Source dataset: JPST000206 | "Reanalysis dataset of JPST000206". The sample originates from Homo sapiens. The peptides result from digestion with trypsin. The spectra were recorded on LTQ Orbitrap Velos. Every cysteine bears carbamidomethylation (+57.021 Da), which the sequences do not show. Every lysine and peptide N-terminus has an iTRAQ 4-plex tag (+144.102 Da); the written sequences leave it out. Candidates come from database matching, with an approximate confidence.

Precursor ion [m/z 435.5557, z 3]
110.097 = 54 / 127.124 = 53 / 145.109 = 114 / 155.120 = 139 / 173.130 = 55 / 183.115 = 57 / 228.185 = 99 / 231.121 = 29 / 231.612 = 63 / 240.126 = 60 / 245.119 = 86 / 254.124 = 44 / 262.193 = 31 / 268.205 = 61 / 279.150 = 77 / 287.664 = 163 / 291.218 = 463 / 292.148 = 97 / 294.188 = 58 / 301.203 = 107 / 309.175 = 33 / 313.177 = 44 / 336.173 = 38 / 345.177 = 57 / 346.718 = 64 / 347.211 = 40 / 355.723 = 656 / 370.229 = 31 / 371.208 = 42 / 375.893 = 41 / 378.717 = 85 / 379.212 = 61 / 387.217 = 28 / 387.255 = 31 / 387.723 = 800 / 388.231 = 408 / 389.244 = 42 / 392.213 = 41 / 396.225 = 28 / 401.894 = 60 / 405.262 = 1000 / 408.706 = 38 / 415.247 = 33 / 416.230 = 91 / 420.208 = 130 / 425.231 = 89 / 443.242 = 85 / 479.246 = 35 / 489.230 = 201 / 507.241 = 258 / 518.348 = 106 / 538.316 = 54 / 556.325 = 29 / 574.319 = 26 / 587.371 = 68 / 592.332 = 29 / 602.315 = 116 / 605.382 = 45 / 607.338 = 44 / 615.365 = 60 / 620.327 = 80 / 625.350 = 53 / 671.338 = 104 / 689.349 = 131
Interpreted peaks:
405.262	y2+
291.218	y1+
507.241	b3+
489.230	b3-H2O+
689.349	b5-H3PO4+
420.208	b2+
602.315	b4-H2O+
145.109	whole tag
518.348	y3+
292.148	b1+
443.242	y6++
620.327	b4+
587.371	y4-H3PO4+
294.188	y4-H3PO4++
392.213	a2+
479.246	a3+
387.255	y2-H2O+
556.325	b4-CH4SO+
592.332	a4+
Peptide: M[Oxidation]QSLS[Phospho]LNK - strong, 95%
Molecular formula: C46[13C]6H94N13[15N]2O19PS
Theoretical neutral mass: 1303.6451 Da
Precursor mass error: +0.2 ppm
Matched intensity: 41%
From protein: 28 kDa heat- and acid-stable phosphoprotein (PDAP1, Q13442)
Position in protein: 174-181
Measured neutral mass: 1303.645 Da